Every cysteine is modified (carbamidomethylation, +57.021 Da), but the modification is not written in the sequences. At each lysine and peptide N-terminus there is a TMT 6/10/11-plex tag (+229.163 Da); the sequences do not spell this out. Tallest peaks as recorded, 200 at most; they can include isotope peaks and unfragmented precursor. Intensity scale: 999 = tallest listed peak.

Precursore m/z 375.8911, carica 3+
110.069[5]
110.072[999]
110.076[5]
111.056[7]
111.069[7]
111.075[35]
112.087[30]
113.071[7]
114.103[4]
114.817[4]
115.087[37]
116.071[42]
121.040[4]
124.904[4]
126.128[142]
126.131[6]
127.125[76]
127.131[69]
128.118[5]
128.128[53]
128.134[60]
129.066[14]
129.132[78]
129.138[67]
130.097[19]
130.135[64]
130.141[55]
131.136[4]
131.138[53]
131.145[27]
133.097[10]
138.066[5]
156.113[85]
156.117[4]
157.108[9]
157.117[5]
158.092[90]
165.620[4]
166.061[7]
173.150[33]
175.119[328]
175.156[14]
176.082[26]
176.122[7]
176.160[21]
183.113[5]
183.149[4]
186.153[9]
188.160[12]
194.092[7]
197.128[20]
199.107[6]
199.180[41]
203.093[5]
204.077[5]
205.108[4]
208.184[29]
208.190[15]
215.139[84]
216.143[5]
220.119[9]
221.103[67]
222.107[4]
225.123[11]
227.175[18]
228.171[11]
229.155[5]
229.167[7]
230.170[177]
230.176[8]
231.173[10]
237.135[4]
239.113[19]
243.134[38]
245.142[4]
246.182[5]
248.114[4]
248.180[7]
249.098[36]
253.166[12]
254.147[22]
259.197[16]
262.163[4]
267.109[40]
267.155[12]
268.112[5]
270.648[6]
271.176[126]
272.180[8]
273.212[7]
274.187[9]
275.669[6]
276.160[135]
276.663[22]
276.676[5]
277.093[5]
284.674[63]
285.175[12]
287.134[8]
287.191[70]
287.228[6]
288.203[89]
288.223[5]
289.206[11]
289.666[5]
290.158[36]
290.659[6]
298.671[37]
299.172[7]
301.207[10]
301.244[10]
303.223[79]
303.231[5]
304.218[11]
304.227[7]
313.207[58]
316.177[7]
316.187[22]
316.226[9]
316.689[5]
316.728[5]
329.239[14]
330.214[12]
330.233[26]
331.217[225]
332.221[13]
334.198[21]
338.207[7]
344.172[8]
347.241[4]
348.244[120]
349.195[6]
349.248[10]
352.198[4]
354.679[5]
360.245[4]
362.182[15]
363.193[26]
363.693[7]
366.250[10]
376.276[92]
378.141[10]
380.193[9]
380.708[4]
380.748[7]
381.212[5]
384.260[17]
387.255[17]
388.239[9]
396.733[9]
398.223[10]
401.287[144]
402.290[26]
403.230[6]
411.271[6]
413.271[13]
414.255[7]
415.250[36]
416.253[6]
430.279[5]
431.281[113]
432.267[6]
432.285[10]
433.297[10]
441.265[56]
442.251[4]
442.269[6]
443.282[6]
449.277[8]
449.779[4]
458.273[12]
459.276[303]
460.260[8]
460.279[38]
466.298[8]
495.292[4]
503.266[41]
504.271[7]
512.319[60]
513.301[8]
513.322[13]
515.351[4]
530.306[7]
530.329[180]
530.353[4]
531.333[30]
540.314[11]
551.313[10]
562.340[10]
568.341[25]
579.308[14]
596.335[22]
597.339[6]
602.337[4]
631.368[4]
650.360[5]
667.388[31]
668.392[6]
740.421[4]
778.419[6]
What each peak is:
- imm. H, 110.072
- imm. R-NH3, 112.087
- tag reporter, 126.128
- tag reporter, 126.131
- tag reporter, 127.125
- tag reporter, 127.131
- tag reporter, 128.128
- tag reporter, 128.134
- tag reporter, 129.132
- tag reporter, 129.138
- tag reporter, 130.135
- tag reporter, 130.141
- tag reporter, 131.136
- tag reporter, 131.138
- tag reporter, 131.145
- y1-H2O, 157.108
- y1-NH3, 158.092
- y1, 175.119
- y1 isotope, 176.122
- internal IL-CO, 199.180
- internal EI-CO, 215.139
- internal EI-CO isotope, 216.143
- internal EI-H2O, 225.123
- internal IL, 227.175
- cleaved tag, 230.170
- cleaved tag isotope, 231.173
- internal HE-CO, 239.113
- internal EI, 243.134
- internal HE-H2O, 249.098
- internal HE, 267.109
- internal HE isotope, 268.112
- y2-NH3, 271.176
- y2-NH3 isotope, 272.180
- y2, 288.203
- y2 isotope, 289.206
- b3-H2O++, 289.666
- b3-NH3++, 290.158
- b3-NH3++ isotope, 290.659
- b3++, 298.671
- b3++ isotope, 299.172
- a1, 303.223
- a1 isotope, 304.227
- b1, 331.217
- b1 isotope, 332.221
- y5++, 334.198
- b4-NH3++, 354.679
- internal HEI-H2O, 362.182
- b4++, 363.193
- b4++ isotope, 363.693
- internal HEI, 380.193
- y3-NH3, 384.260
- y6++, 398.223
- y3, 401.287
- y3 isotope, 402.290
- a2, 431.281
- a2 isotope, 432.285
- b2-H2O, 441.265
- b2-NH3, 442.251
- b2-H2O isotope, 442.269
- b2, 459.276
- b2 isotope, 460.279
- y4-H2O, 512.319
- y4-NH3, 513.301
- y4-H2O isotope, 513.322
- y4, 530.329
- y4 isotope, 531.333
- a3, 568.341
- b3-NH3, 579.308
- b3, 596.335
- b3 isotope, 597.339
- y5-NH3, 650.360
- y5, 667.388
- y5 isotope, 668.392
- y6-NH3, 778.419
Candidate: TQHEILR (0.99)
Modified residues: only the fixed ones
Theoretical neutral mass: 1124.6505 Da
Precursor error: +0.9 ppm
Backbone bonds with an ion: 6 of 6
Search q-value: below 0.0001
Protein: Protein ERGIC-53 (LMAN1, P49257)
Position in protein: 395-401
Observed mass: 1124.651 Da
Order not shown by the fragments: none

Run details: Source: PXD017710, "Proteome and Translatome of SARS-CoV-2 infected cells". The sample was taken from Homo sapiens. Recorded for this sample: run type: fraction series; material: cells; fraction: 3. Proteins were digested with trypsin. Spectra from Q Exactive HF, fragmentation method HCD.